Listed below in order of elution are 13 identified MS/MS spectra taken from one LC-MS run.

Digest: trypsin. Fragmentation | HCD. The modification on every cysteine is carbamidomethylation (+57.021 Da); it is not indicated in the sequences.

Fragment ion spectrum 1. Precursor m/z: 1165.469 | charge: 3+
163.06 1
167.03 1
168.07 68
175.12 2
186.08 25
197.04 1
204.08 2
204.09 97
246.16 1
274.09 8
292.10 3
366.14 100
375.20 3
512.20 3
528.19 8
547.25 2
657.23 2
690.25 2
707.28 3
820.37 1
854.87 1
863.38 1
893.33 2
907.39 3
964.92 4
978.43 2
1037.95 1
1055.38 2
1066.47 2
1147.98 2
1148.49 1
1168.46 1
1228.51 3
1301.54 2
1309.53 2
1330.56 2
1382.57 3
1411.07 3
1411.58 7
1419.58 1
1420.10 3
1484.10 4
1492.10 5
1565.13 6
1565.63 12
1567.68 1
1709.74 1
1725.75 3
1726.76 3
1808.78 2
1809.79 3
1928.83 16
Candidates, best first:
  LTSCATNASICGDEAR plus an N-glycan near 1769 Da; its composition is open, 0.90
Fragment annotation: y(1) 175.12, y(2) 246.16, y(3) 375.20, y(5) 547.25, y(6) 707.28, y(7) 820.37, y(8) 907.39, y(9) 978.43, y(6)-17 690.25, ox HexNAc-2H2O 168.07, ox HexNAc-H2O 186.08, ox HexNAc 204.09, ox HexHexNAc 366.14, ox HexHexNAcFuc 512.20, ox Hex2HexNAc 528.19, Y0^2+ 863.38, Y1^2+ 964.92, Y1+Fuc^2+ 1037.95, Y2^2+ 1066.47, Y4^2+ 1228.51, Y5^2+ 1309.53, Y0 1725.75, Y1 1928.83, Y0 M+1 1726.76

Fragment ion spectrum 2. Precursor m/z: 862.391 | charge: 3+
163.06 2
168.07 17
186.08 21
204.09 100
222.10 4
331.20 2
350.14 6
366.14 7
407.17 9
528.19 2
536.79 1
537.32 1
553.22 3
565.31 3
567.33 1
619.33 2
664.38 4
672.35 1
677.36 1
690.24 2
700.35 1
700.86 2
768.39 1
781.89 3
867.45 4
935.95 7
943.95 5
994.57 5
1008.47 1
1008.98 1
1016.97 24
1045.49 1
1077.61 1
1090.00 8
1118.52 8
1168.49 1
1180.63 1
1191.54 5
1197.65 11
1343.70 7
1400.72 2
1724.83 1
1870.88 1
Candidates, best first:
  NVTLHVPSK with an N-glycan of about 1591 Da, composition not settled, 0.90
Fragment annotation: y(3) 331.20, y(5) 567.33, b(5) 565.31, b(6) 664.38, a(5) 537.32, ox HexNAc-2H2O 168.07, ox HexNAc-H2O 186.08, ox HexNAc 204.09, ox HexHexNAc 366.14, ox Hex2HexNAc 528.19, Y1+Fuc^2+ 672.35, Y2^2+ 700.86, Y3^2+ 781.89, Y5^2+ 943.95, Y0 994.57, Y1 1197.65, Y1+Fuc 1343.70, Y2 1400.72, Y4 1724.83

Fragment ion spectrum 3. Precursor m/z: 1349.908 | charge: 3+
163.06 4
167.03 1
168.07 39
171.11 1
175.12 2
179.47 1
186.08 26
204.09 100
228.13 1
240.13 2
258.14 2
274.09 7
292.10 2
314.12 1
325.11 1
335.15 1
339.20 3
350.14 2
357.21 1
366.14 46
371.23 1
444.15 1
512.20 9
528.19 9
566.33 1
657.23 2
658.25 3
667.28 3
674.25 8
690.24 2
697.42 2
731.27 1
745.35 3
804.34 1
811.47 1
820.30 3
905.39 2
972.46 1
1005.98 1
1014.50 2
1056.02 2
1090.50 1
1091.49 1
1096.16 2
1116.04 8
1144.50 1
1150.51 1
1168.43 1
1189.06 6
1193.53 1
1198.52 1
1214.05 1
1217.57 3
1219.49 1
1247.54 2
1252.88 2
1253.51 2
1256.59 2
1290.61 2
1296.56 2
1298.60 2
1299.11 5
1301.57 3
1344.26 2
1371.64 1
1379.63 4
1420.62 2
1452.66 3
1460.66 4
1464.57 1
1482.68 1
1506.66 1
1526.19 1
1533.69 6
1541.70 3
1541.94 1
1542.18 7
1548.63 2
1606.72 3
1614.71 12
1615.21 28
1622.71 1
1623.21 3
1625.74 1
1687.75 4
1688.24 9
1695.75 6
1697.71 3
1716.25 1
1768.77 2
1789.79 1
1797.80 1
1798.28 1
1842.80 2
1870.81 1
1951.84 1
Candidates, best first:
  VASVININPN(HexNAc3Hex6Fuc1NeuAc1)TTHSTGSCR selected as M+1, 0.90
Fragment annotation: y(1) 175.12, y(2) 335.15, y(6) 667.28, y(7) 804.34, y(8) 905.39, b(2) 171.11, b(3) 258.14, b(4) 357.21, b(7) 697.42, b(8) 811.47, b(3)-18 240.13, b(4)-18 339.20, b(6)-18 566.33, ox HexNAc-2H2O 168.07, ox HexNAc-H2O 186.08, ox HexNAc 204.09, ox NeuAc-H2O 274.09, ox NeuAc 292.10, ox HexHexNAc 366.14, ox HexHexNAcFuc 512.20, ox Hex2HexNAc 528.19, ox HexHexNAcNeuAc 657.23, Y0^2+ 1014.50, Y1^2+ 1116.04, Y1+Fuc^2+ 1189.06, Y2^2+ 1217.57, Y2+Fuc^2+ 1290.61, Y3^2+ 1298.60, Y4^2+ 1379.63, Y5^2+ 1460.66, int(IN) 228.13, int(ASVI) 371.23, Y3^2+ M+1 1299.11

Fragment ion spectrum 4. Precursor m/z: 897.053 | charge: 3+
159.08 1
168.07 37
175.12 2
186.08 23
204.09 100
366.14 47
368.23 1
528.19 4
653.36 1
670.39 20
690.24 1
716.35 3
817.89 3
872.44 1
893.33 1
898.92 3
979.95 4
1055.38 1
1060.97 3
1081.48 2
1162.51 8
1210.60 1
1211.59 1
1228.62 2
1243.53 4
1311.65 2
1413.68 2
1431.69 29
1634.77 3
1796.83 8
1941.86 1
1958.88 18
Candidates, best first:
  EN(HexNAc4Hex4)ISDPTSPLR, 0.90
Fragment annotation: y(1) 175.12, y(6) 670.39, y(8) 872.44, y(3)-17 368.23, y(6)-17 653.36, ox HexNAc-2H2O 168.07, ox HexNAc-H2O 186.08, ox HexNAc 204.09, ox HexHexNAc 366.14, ox Hex2HexNAc 528.19, Y1^2+ 716.35, Y2^2+ 817.89, Y3^2+ 898.92, Y4^2+ 979.95, Y5^2+ 1060.97, Y0 1228.62, Y1 1431.69, Y2 1634.77, Y3 1796.83, Y4 1958.88

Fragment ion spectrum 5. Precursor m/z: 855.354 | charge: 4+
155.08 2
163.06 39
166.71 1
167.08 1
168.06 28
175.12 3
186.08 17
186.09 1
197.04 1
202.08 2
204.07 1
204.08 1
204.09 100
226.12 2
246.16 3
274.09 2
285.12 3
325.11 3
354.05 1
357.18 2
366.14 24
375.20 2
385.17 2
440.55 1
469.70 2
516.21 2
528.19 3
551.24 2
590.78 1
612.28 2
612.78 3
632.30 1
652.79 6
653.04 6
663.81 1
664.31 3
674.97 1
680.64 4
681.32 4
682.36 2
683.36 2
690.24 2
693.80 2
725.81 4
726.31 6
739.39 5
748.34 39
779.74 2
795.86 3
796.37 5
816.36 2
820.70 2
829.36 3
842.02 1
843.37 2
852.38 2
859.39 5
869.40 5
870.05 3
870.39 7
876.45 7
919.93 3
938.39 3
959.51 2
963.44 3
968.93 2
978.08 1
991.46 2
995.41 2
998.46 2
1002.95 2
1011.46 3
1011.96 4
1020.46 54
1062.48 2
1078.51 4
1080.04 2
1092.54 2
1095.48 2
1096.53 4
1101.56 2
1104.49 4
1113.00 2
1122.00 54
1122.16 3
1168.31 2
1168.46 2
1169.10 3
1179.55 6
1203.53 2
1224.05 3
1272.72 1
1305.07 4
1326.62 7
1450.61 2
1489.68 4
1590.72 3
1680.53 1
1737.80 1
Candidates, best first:
  N(HexNAc2Hex6)STFTYFTSDHGGHLEAR, 0.90
Fragment annotation: y(1) 175.12, y(2) 246.16, y(3) 375.20, y(6) 682.36, y(7) 739.39, y(8) 876.45, y(9) 991.46, y(10) 1078.51, y(11) 1179.55, y(12) 1326.62, y(12)^2+ 663.81, y(13) 1489.68, y(14) 1590.72, y(14)^2+ 795.86, y(15) 1737.80, y(15)^2+ 869.40, y(16)^2+ 919.93, y(17)^2+ 963.44, b(2) 202.08, b(5) 551.24, b(3)-18 285.12, b(7)-18 843.37, ox HexNAc-2H2O 168.06, ox HexNAc-H2O 186.08, ox HexNAc 204.09, ox HexHexNAc 366.14, ox Hex2HexNAc 528.19, Y2^4+ 612.28, Y3^4+ 652.79, Y0^3+ 680.64, Y1^3+ 748.34, Y3^3+ 870.05, Y5^3+ 978.08, Y0^2+ 1020.46, Y1^2+ 1122.00, Y3^4+ M+1 653.04, Y3^3+ M+1 870.39

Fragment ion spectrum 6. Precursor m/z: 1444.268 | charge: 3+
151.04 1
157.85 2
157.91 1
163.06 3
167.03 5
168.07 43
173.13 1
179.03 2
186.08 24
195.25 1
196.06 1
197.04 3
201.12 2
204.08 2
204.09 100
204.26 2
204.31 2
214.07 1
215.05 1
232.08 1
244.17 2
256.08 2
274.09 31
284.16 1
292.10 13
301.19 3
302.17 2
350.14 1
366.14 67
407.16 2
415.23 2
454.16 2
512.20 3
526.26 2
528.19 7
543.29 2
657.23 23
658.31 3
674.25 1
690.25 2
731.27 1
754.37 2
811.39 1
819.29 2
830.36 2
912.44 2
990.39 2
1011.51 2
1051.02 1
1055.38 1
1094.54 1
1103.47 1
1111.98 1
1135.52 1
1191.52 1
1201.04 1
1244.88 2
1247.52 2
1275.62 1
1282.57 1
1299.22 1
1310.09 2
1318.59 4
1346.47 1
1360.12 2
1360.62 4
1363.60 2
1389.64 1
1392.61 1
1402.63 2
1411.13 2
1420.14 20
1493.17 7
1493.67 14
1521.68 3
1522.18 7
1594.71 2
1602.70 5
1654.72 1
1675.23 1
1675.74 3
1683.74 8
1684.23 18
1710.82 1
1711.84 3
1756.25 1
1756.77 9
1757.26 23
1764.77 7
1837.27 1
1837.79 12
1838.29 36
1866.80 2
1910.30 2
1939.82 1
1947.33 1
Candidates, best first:
  TVTISDHGTVTYN(HexNAc3Hex4Fuc1NeuAc1)GSICGDDQNGPK, 0.90
Fragment annotation: y(2) 244.17, y(3) 301.19, y(4) 415.23, y(5) 543.29, y(6) 658.31, y(8) 830.36, y(9) 990.39, y(10) 1103.47, y(12) 1247.52, b(2) 201.12, b(3) 302.17, b(7) 754.37, b(8) 811.39, b(9) 912.44, b(10) 1011.51, b(12) 1275.62, y(5)-17 526.26, b(3)-18 284.16, b(11)-18 1094.54, a(2) 173.13, ox HexNAc-2H2O 168.07, ox HexNAc-H2O 186.08, ox HexNAc 204.09, ox NeuAc-H2O 274.09, ox NeuAc 292.10, ox HexHexNAc 366.14, ox HexHexNAcFuc 512.20, ox Hex2HexNAc 528.19, ox HexHexNAcNeuAc 657.23, Y0^2+ 1318.59, Y1^2+ 1420.14, Y1+Fuc^2+ 1493.17, Y2^2+ 1521.68, Y2+Fuc^2+ 1594.71, Y3^2+ 1602.70, Y4^2+ 1683.74, Y5^2+ 1764.77, Y1+Fuc^2+ M+1 1493.67, Y2^2+ M+1 1522.18, Y4^2+ M+1 1684.23

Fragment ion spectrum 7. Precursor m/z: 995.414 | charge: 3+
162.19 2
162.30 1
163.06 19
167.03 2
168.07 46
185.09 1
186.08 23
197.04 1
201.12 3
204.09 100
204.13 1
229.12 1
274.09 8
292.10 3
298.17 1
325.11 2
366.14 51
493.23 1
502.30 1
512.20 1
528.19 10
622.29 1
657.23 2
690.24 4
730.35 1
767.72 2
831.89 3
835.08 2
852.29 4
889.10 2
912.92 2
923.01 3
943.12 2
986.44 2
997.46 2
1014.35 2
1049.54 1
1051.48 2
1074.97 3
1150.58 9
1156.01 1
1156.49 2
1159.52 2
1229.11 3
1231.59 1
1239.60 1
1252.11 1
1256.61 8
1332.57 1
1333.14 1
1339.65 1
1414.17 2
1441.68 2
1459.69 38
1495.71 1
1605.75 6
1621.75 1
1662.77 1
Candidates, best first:
  DIYTFDGALNK, glycosylated (about 1728 Da of glycan, composition uncertain), 0.90
Fragment annotation: y(5) 502.30, b(2) 229.12, b(4) 493.23, b(5)-18 622.29, a(2) 201.12, ox HexNAc-2H2O 168.07, ox HexNAc-H2O 186.08, ox HexNAc 204.09, ox HexHexNAc 366.14, ox HexHexNAcFuc 512.20, ox Hex2HexNAc 528.19, Y1^2+ 730.35, Y2^2+ 831.89, Y3^2+ 912.92, Y5^2+ 1074.97, Y0 1256.61, Y1 1459.69, Y1+Fuc 1605.75, Y2 1662.77

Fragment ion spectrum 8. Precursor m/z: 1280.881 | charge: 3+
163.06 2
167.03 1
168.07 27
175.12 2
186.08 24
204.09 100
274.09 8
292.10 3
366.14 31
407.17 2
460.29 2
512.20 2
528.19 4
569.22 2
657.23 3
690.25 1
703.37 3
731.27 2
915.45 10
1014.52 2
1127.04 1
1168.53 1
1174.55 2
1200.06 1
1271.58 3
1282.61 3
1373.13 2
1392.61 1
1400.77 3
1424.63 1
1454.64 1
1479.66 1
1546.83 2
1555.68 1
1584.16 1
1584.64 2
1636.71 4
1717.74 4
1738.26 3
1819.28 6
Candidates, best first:
  GLTFQQNASSMCVPDQDTAIR with an N-glycan of about 1502 Da, composition not settled, 0.90
Fragment annotation: y(1) 175.12, y(4) 460.29, y(6) 703.37, y(8) 915.45, y(9) 1014.52, y(10) 1174.55, y(12) 1392.61, y(13) 1479.66, b(13) 1424.63, b(15) 1636.71, ox HexNAc-2H2O 168.07, ox HexNAc-H2O 186.08, ox HexNAc 204.09, ox HexHexNAc 366.14, ox Hex2HexNAc 528.19, Y1^2+ 1271.58, Y2^2+ 1373.13

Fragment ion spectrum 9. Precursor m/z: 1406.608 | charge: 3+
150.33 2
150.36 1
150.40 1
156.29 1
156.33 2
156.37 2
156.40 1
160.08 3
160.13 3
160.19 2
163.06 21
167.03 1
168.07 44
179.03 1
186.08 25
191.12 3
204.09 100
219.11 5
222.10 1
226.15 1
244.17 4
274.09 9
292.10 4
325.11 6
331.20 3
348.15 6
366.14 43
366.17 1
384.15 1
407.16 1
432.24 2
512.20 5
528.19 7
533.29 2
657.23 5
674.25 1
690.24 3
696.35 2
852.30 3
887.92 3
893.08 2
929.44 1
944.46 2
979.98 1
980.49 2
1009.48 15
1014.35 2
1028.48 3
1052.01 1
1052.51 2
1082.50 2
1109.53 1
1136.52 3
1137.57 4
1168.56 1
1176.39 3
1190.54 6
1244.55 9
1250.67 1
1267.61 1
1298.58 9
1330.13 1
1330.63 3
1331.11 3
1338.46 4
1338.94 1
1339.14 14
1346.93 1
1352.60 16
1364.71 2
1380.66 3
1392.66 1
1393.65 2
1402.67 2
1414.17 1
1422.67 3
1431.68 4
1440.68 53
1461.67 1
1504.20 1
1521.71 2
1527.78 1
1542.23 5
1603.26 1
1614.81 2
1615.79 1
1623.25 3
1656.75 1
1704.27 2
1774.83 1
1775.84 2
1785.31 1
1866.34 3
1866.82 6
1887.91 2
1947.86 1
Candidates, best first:
  FAEINGSALCSYNLKPSEYTTSPK with an N-glycan of about 1541 Da, composition not settled, 0.90
Fragment annotation: y(2) 244.17, y(3) 331.20, y(4) 432.24, y(5) 533.29, y(6) 696.35, y(9) 1009.48, y(10) 1137.57, y(11) 1250.67, y(12) 1364.71, y(13) 1527.78, y(14) 1614.81, y(15) 1774.83, y(15)^2+ 887.92, y(16) 1887.91, y(16)^2+ 944.46, y(17)^2+ 979.98, y(19)^2+ 1052.01, b(2) 219.11, b(3) 348.15, y(2)-18 226.15, a(2) 191.12, ox HexNAc-2H2O 168.07, ox HexNAc-H2O 186.08, ox HexNAc 204.09, ox HexHexNAc 366.14, ox Hex2HexNAc 528.19, Y2^3+ 1028.48, Y3^3+ 1082.50, Y4^3+ 1136.52, Y5^3+ 1190.54, Y0^2+ 1339.14, Y1^2+ 1440.68, Y2^2+ 1542.23, Y3^2+ 1623.25, Y4^2+ 1704.27, Y5^2+ 1785.31, y(17)^2+ M+1 980.49, y(19)^2+ M+1 1052.51, y(15) M+1 1775.84

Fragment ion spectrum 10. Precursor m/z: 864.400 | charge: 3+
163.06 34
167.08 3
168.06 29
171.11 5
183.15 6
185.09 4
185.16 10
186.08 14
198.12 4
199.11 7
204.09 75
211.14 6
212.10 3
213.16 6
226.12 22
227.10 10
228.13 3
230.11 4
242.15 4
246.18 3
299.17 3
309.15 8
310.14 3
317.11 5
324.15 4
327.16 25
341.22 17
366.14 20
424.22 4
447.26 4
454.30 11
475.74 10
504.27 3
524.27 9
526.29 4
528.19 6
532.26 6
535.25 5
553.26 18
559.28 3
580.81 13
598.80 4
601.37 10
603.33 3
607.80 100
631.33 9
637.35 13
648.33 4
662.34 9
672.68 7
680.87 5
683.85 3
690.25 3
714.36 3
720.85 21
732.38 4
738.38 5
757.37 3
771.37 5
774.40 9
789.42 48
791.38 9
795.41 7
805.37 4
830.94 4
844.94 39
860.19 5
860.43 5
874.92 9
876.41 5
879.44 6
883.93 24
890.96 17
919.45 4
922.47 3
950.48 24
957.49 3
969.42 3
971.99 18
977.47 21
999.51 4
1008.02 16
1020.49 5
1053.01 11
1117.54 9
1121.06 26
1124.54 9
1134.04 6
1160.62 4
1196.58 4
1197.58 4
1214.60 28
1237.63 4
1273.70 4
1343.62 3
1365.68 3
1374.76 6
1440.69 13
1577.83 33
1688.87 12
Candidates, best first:
  LVQLFPN(HexNAc2Hex5)DTSLK, 0.90
Fragment annotation: y(7) 774.40, b(2) 213.16, b(3) 341.22, b(4) 454.30, b(5) 601.37, y(7)-17 757.37, a(2) 185.16, ox HexNAc-2H2O 168.06, ox HexNAc-H2O 186.08, ox HexNAc 204.09, ox HexHexNAc 366.14, ox Hex2HexNAc 528.19, Y3^3+ 648.33, Y1^2+ 789.42, Y2^2+ 890.96, Y3^2+ 971.99, Y4^2+ 1053.01, Y5^2+ 1134.04, Y0 1374.76, Y1 1577.83

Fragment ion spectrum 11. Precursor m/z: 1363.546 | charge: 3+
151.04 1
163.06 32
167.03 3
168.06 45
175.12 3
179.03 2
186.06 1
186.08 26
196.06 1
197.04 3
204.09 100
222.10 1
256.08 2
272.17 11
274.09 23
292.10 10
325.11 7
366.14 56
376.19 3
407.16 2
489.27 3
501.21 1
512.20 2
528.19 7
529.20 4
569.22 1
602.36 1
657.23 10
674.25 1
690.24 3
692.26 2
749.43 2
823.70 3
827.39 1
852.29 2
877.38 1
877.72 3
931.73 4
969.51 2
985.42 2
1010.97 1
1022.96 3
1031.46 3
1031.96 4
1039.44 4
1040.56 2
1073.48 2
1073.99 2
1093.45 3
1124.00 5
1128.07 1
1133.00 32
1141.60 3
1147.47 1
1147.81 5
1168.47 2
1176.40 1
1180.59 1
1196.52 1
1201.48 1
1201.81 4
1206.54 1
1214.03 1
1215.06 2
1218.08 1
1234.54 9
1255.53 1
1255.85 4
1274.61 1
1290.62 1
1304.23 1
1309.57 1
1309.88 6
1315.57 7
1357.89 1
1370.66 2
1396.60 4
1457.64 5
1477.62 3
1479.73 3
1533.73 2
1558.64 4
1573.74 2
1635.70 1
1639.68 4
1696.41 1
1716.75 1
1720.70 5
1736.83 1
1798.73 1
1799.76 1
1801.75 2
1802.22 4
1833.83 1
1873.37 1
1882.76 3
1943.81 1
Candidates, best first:
  EDFHYNDTAGYFIIGGSR plus an N-glycan near 2027 Da; its composition is open, 0.90
Fragment annotation: y(1) 175.12, y(4) 376.19, y(5) 489.27, y(6) 602.36, y(7) 749.43, y(9) 969.51, y(10) 1040.56, y(11) 1141.60, y(13) 1370.66, y(14) 1533.73, b(4) 529.20, b(5) 692.26, y(15)-17^2+ 827.39, b(5)-18 674.25, a(4) 501.21, ox HexNAc-2H2O 168.06, ox HexNAc-H2O 186.08, ox HexNAc 204.09, ox HexHexNAc 366.14, ox Hex2HexNAc 528.19, Y3^3+ 877.38, Y5^3+ 985.42, Y0^2+ 1031.46, Y1^2+ 1133.00, Y2^2+ 1234.54, Y3^2+ 1315.57, Y4^2+ 1396.60, Y5^2+ 1477.62, Y3^3+ M+1 877.72, Y0^2+ M+1 1031.96

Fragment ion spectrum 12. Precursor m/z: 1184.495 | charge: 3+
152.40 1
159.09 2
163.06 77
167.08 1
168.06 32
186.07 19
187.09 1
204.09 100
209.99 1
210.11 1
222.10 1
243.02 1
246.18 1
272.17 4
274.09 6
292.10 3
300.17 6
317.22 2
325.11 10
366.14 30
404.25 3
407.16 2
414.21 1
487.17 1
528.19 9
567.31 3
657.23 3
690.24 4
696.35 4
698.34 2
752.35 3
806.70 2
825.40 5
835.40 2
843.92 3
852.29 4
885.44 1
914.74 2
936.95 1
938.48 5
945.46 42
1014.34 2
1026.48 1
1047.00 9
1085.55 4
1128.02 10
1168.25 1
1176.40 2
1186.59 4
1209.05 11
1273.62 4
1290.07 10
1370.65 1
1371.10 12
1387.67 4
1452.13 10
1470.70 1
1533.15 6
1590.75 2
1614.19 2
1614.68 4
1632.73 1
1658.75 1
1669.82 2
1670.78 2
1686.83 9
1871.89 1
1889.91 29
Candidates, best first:
  LWNSTFLEEYSAVK carrying about 1865 Da of N-glycan of unsettled composition, 0.90
Fragment annotation: y(2) 246.18, y(3) 317.22, y(4) 404.25, y(5) 567.31, y(6) 696.35, y(7) 825.40, y(8) 938.48, y(9) 1085.55, y(10) 1186.59, y(11) 1273.62, y(12) 1387.67, b(2) 300.17, b(3) 414.21, a(2) 272.17, ox HexNAc-2H2O 168.06, ox HexNAc-H2O 186.07, ox HexNAc 204.09, ox HexHexNAc 366.14, ox Hex2HexNAc 528.19, Y2^3+ 698.34, Y3^3+ 752.35, Y0^2+ 843.92, Y1^2+ 945.46, Y2^2+ 1047.00, Y3^2+ 1128.02, Y4^2+ 1209.05, Y5^2+ 1290.07, Y0 1686.83, Y1 1889.91, imm(W) 159.09

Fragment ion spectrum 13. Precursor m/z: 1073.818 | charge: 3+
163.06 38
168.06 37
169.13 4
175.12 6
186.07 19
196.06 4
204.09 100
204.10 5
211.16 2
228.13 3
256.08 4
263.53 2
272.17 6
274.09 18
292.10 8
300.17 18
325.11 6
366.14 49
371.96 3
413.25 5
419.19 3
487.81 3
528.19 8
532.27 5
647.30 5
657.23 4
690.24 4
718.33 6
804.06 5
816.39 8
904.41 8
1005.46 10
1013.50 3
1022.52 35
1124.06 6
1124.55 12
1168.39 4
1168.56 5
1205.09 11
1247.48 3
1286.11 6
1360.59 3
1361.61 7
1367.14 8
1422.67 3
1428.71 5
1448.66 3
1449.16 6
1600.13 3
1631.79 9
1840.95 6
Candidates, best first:
  LWLPVNLTWADLEDR, glycosylated (about 1378 Da of glycan, composition uncertain), 0.90
Fragment annotation: y(1) 175.12, y(3) 419.19, y(4) 532.27, y(5) 647.30, y(6) 718.33, y(7) 904.41, y(8) 1005.46, y(12) 1428.71, b(2) 300.17, b(3) 413.25, a(2) 272.17, ox HexNAc-2H2O 168.06, ox HexNAc-H2O 186.07, ox HexNAc 204.09, ox HexHexNAc 366.14, ox Hex2HexNAc 528.19, Y1^2+ 1022.52, Y2^2+ 1124.06, Y3^2+ 1205.09, Y4^2+ 1286.11, Y5^2+ 1367.14, Y0 1840.95, int(NL) 228.13